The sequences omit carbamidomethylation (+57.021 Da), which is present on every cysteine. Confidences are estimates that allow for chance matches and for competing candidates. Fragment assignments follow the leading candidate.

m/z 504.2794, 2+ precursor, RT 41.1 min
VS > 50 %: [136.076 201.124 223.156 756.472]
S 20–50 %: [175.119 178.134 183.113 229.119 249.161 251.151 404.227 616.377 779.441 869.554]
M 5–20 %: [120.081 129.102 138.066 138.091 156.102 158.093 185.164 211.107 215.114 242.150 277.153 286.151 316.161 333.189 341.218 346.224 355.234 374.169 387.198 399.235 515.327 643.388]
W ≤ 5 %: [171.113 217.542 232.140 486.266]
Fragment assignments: 136.08 [Imm-Y] | 201.12 [a2] | 404.23 [y4] | 175.12 [y1] | 779.44 [y7] | 229.12 [b2] | 616.38 [y6] | 249.16 [internal YI-CO] | 158.09 [y1-NH3] | 316.16 [y3-NH3] | 333.19 [y3] | 277.15 [internal YI] | 387.20 [y4-NH3] | 211.11 [b2-H2O] | 215.11 [y2-NH3] | 374.17 [b3-H2O] | 486.27 [y5-NH3] | 232.14 [y2] | 171.11 [internal VA]
Interpretation: EVYIVATGR
Certainty: confident, 99%
Alternatives: none in contention
Modifications: none
Molecular formula: C45H74N12O14
Precursor mass error: -0.5 ppm
Cleavages seen: 6 of 8
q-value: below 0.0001
Protein's organism: Proteus mirabilis
Precursor neutral mass: 1006.544 Da
Order not fixed by the main ion series: E1-V2, I4-V5
Further peaks fit a co-eluting peptide: HILQVLQR/2 at m/z 503.81, with 251.15 [b2] | 515.33 [y4] | 643.39 [y5] | 756.47 [y6] | 869.55 [y7]

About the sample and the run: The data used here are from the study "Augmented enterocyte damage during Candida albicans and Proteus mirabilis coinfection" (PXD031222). Species in the dataset: Candida albicans and Proteus mirabilis HI4320. Sample details: strain: HI4320; medium: KBM cell culture medium; treatment: none (unconditioned medium); time: 5 h. Enzyme used for proteolysis: trypsin. Acquired on Q Exactive HF.